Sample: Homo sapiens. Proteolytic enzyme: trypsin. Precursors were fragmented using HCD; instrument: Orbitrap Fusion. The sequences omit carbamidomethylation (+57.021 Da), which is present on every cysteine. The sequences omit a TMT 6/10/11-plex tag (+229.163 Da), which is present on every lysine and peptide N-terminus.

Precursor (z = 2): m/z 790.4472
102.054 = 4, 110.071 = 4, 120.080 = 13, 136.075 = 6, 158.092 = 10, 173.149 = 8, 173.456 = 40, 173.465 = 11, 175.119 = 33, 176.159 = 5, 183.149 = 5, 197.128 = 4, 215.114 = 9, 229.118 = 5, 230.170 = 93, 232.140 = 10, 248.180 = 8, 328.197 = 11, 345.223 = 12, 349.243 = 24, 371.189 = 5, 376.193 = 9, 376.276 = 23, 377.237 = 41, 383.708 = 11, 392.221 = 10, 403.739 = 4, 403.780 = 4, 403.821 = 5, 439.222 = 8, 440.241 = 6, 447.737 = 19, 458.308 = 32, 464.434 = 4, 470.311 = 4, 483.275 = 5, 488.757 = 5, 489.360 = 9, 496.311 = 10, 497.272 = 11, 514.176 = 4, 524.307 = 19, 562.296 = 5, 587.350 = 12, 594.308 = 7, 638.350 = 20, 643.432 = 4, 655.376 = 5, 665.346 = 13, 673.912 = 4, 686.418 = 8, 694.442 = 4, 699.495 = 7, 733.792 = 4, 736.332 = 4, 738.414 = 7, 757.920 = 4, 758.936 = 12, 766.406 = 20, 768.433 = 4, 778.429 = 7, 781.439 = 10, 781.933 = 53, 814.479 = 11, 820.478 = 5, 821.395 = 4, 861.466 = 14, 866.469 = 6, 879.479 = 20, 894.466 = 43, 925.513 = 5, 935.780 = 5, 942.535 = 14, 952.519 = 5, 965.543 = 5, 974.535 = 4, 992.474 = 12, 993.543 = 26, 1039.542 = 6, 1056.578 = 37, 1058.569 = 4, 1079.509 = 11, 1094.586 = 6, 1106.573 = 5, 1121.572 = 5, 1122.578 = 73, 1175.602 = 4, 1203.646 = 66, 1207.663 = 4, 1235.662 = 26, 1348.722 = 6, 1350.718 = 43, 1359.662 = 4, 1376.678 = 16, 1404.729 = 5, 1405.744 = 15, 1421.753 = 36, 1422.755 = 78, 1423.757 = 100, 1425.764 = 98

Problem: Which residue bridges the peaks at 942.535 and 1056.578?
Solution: The distance between the peaks is 114.043, which fits the residue mass of asparagine (N), 114.043.

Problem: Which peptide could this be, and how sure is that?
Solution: {"FFNQQVEILGR": "90%"}

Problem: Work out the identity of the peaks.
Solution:
Imm-E 102.054
Imm-F 120.080
y1-NH3 158.092
y1 175.119
y2-NH3 215.114
internal VE 229.118
intact tag 230.170
y2 232.140
y3-NH3 328.197
y3 345.223
a1 349.243
b1 377.237
y4 458.308
a2 496.311
b2 524.307
y5 587.350
b3 638.350
y6 686.418
a4 738.414
b4 766.406
prec-H2O^2+ 781.439
prec-NH3^2+ 781.933
y7 814.479
a5 866.469
b5 894.466
y8-NH3 925.513
y8 942.535
a6 965.543
b6 993.543
y9-NH3 1039.542
y9 1056.578
a7 1094.586
b7 1122.578
y10 1203.646
a8 1207.663
b8 1235.662

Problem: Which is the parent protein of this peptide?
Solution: Zona pellucida-binding protein 1 (ZPBP, Q9BS86), residues 269 to 279.

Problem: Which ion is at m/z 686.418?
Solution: The peak at m/z 686.418 belongs to y6, i.e. the last 6 residues (VEILGR), charge 1+.